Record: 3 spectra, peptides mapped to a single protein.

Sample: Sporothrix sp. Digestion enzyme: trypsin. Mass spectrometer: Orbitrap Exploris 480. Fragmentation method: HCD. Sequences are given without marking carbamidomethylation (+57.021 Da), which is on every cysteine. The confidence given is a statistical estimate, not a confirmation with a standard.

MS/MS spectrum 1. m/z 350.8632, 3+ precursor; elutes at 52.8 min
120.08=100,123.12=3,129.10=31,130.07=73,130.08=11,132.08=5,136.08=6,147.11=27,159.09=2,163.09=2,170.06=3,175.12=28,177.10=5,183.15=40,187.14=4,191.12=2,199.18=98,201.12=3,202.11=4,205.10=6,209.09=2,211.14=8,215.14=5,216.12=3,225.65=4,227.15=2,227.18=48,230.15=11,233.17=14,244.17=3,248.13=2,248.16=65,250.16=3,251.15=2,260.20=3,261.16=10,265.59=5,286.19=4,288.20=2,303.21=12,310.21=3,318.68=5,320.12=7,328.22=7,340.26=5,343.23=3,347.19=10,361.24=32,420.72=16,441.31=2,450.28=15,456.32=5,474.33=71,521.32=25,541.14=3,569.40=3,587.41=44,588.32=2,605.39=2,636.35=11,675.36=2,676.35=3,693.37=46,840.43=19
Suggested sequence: PIFGDAFKR (prob. 0.99)
Peak assignments: {"175.12": "y1", "303.21": "y2", "450.28": "y3", "225.65": "y3 2+", "521.32": "y4", "261.16": "y4 2+", "636.35": "y5", "318.68": "y5 2+", "693.37": "y6", "347.19": "y6 2+", "840.43": "y7", "420.72": "y7 2+", "211.14": "b2", "286.19": "y2-NH3", "675.36": "y6-H2O", "676.35": "y6-NH3", "183.15": "a2", "320.12": "int(FGD)", "120.08": "Imm-F"}

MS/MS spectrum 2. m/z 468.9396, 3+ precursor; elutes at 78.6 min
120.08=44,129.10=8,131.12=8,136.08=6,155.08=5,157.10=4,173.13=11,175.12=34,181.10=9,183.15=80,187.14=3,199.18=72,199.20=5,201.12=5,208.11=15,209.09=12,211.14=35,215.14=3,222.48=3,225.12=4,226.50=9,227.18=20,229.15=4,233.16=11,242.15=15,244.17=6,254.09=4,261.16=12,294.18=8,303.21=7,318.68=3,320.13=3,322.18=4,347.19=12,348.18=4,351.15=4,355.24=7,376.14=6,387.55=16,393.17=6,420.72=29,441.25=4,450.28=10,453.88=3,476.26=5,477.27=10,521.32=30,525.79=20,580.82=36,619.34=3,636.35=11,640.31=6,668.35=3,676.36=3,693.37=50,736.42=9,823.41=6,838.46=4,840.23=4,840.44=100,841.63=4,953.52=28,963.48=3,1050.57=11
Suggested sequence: LLQPIFGDAFKR (prob. 0.99)
Peak assignments: {"175.12": "y1", "303.21": "y2", "450.28": "y3", "521.32": "y4", "261.16": "y4 2+", "636.35": "y5", "318.68": "y5 2+", "693.37": "y6", "347.19": "y6 2+", "840.44": "y7", "420.72": "y7 2+", "953.52": "y8", "477.27": "y8 2+", "1050.57": "y9", "525.79": "y9 2+", "227.18": "b2", "355.24": "b3", "823.41": "y7-NH3", "580.82": "y10-H2O 2+", "199.18": "a2", "183.15": "int(PI-CO)", "211.14": "int(PI)", "242.15": "int(LQ)", "320.13": "int(FGD)", "120.08": "Imm-F"}

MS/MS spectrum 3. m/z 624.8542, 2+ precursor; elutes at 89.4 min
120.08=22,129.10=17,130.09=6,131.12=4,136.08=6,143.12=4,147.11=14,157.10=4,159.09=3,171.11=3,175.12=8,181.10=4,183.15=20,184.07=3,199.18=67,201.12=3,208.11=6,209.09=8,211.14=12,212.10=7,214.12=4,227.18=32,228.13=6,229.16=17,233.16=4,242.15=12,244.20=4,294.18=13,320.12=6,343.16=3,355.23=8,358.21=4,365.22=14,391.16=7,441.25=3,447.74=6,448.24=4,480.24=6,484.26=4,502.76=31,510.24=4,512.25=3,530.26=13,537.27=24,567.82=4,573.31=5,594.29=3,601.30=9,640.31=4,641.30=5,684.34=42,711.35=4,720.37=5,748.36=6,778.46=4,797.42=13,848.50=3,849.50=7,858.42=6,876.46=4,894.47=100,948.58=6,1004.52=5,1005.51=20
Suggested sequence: LLQPIFGDAFK (prob. 0.99)
Peak assignments: {"147.11": "y1", "294.18": "y2", "365.22": "y3", "480.24": "y4", "537.27": "y5", "684.34": "y6", "797.42": "y7", "894.47": "y8", "447.74": "y8 2+", "227.18": "b2", "355.23": "b3", "129.10": "y1-H2O", "130.09": "y1-NH3", "876.46": "y8-H2O", "1004.52": "y9-H2O", "1005.51": "y9-NH3", "502.76": "y9-H2O 2+", "199.18": "a2", "183.15": "int(PI-CO)", "211.14": "int(PI)", "242.15": "int(LQ)", "320.12": "int(FGD)", "358.21": "int(PIF)", "391.16": "int(FGDA)", "530.26": "int(PIFGD)", "601.30": "int(PIFGDA)", "120.08": "Imm-F"}

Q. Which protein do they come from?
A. DUF1761-domain-containing protein (SEUCBS140593_000476, A0ABP0AQ60, Sporothrix eucalyptigena).

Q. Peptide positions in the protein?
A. LLQPIFGDAFK (28-38), LLQPIFGDAFKR (28-39), PIFGDAFKR (31-39).

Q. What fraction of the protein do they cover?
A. 8% (12 of 150 residues).